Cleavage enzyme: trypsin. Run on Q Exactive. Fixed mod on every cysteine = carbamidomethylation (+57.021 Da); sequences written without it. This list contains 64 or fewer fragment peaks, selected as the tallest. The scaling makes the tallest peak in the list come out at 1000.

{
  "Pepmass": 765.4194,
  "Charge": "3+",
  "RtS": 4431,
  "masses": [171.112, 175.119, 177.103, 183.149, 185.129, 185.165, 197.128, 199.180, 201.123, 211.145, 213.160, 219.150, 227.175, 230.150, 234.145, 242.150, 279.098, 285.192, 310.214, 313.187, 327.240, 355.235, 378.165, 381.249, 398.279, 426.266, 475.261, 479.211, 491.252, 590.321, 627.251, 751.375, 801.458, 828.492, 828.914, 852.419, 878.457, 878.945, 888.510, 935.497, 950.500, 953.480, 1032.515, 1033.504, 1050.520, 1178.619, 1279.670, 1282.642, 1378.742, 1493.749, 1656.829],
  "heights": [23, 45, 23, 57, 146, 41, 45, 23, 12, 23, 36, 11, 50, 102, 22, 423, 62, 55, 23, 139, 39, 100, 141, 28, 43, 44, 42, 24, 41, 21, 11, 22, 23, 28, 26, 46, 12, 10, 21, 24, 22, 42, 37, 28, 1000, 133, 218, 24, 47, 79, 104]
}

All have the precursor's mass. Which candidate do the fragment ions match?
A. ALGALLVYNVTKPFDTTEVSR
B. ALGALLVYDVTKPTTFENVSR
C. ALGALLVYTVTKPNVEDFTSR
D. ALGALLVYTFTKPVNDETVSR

Chosen: B (ALGALLVYDVTKPTTFENVSR). The b and y ion matches total 9 for A, 17 for B, 9 for C and 9 for D.

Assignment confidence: very high, 99%
Explained peaks: 1050.520 y9; 242.150 b3; 1279.670 y11; 185.129 b2; 378.165 internal VYD; 313.187 b4; 1178.619 y10; 1656.829 y14; 230.150 internal TK; 355.235 internal LGAL; 1493.749 y13; 279.098 internal YD; 285.192 a4; 227.175 internal LL; 1378.742 y12; 852.419 y7; 175.119 y1; 426.266 b5; 398.279 a5; 475.261 y4; 953.480 y8; 185.165 internal LV-CO; 491.252 internal LVYD; 1032.515 y9-H2O; 213.160 internal LV; 1033.504 y9-NH3; 828.914 y14++; 479.211 internal YDVT; 171.112 internal LG; 199.180 internal LL-CO; 751.375 y6; 201.123 internal VT; 878.457 y15++